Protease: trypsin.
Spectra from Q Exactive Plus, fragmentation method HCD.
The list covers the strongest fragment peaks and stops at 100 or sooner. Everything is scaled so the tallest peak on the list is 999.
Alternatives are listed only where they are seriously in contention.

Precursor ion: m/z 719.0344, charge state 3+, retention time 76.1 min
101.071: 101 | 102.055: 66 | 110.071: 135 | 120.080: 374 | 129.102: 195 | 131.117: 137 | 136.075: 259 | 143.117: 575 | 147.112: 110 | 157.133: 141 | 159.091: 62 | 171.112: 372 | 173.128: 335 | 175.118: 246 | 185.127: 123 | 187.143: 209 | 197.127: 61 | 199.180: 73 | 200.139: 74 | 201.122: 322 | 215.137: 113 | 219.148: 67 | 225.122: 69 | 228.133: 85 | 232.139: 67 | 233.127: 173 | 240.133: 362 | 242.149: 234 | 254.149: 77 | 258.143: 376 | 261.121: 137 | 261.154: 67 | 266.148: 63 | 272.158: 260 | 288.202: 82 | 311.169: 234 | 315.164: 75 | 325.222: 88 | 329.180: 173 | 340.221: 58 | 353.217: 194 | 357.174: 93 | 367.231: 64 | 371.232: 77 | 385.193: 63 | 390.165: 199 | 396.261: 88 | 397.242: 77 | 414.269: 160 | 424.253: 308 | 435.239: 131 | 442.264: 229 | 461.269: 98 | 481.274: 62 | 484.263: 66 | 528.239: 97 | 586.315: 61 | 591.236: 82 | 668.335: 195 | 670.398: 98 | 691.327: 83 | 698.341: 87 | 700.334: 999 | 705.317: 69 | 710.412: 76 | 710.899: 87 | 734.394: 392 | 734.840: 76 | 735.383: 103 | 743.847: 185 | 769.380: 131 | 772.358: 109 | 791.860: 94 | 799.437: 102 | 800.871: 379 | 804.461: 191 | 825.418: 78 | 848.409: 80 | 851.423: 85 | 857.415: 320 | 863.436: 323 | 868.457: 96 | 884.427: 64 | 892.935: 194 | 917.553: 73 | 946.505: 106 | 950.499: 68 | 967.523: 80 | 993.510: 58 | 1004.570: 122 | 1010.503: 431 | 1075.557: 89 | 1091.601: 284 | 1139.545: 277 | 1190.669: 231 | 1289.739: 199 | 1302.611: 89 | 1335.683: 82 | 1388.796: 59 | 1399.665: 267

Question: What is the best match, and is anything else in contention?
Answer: GISLALGGSPYEFEGK(+114.04)M(+15.99)LR (prob. 0.99)

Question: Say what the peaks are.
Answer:
175.118: y1
288.202: y2
435.239: y3
734.394: y5
863.436: y6
1010.503: y7
1139.545: y8
1302.611: y9
1399.665: y10
700.334: y10^2
743.847: y11^2
772.358: y12^2
800.871: y13^2
857.415: y14^2
892.935: y15^2
171.112: b2
258.143: b3
442.264: b5
670.398: y5-CH4SO
799.437: y6-CH4SO
946.505: y7-CH4SO
668.335: y10-CH4SO^2
691.327: y10-H2O^2
734.840: y11-H2O^2
791.860: y13-H2O^2
825.418: y14-CH4SO^2
848.409: y14-H2O^2
240.133: b3-H2O
353.217: b4-H2O
424.253: b5-H2O
143.117: a2
414.269: a5
157.133: internal LA-CO
173.128: internal IS-CO
185.127: internal LA
201.122: internal IS
228.133: internal LGG
233.127: internal PY-CO
242.149: internal ALG
254.149: internal SLA-H2O
261.121: internal PY
272.158: internal SLA
315.164: internal LGGS
390.165: internal PYE
102.055: imm E
120.080: imm F
136.075: imm Y